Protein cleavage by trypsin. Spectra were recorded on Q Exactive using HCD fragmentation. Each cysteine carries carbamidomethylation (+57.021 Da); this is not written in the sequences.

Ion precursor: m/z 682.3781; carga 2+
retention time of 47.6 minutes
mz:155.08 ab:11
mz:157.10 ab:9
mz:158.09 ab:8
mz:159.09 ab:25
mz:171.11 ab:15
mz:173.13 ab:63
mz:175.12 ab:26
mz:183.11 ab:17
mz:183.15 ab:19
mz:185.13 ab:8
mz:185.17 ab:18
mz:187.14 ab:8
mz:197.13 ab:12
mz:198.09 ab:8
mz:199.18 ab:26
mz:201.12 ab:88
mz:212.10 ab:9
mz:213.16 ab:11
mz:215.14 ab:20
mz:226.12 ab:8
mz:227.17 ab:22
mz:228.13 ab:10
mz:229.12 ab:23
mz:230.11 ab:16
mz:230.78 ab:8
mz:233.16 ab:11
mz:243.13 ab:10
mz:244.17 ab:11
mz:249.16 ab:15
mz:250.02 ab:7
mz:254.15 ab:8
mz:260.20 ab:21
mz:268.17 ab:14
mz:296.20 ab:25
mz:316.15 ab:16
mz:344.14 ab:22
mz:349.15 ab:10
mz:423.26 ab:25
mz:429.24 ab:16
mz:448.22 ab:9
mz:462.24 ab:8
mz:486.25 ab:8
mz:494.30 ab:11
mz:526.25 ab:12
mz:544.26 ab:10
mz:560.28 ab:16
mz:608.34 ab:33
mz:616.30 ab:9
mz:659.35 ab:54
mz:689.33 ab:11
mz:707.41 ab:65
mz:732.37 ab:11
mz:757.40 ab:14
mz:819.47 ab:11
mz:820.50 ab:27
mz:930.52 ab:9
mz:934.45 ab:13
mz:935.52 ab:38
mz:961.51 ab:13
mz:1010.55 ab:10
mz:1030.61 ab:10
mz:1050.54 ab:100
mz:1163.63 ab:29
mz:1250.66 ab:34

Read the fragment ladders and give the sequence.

The precursor appears at m/z 682.3781 with charge 2+; its neutral mass is 1362.742 Da.

y ladder from the C-terminus, baseline water + proton = 19.018:
y2 260.20: +241.18 = maybe K + L/I; order not shown
y3 423.26: +163.06 = Y
y4 494.30: +71.04 = A
y5 608.34: +114.04 = N
y6 707.41: +99.07 = V
y7 820.50: +113.09 = L/I
y8 935.52: +115.02 = D
y9 1050.54: +115.02 = D
y10 1163.63: +113.09 = L/I
y11 1250.66: +87.03 = S
The last y ion falls 113.09 short of MH+, which corresponds to L/I

b-ion ladder, read starting at the N-terminus, from a single proton (1.007):
b2 201.12: +200.11 = maybe L/I + S, or T + V; order not shown
b4 429.24: +228.12 = maybe D + L/I, or E + V; order not shown
b5 544.26: +115.02 = D

What the steps support is LSLDDLVNAY<241.18>; they leave the rest open. I and L are not distinguished.

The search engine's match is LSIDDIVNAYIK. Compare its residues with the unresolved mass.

IK accounts for the 241.18 gap (calc. 241.179).
Total: 1362.739 Da calculated, 1362.742 Da from the precursor.

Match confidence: high, 99%
Ion assignments: 173.13 (a2), 183.11 (b2-H2O), 185.17 (internal IV-CO), 201.12 (b2), 213.16 (internal IV), 229.12 (internal ID), 260.20 (y2), 296.20 (b3-H2O), 316.15 (internal SID), 344.14 (internal IDD), 349.15 (internal NAY), 423.26 (y3), 429.24 (b4), 448.22 (internal VNAY), 462.24 (internal NAYI), 494.30 (y4), 526.25 (b5-H2O), 544.26 (b5), 608.34 (y5), 707.41 (y6), 820.50 (y7), 935.52 (y8), 1050.54 (y9), 1163.63 (y10), 1250.66 (y11)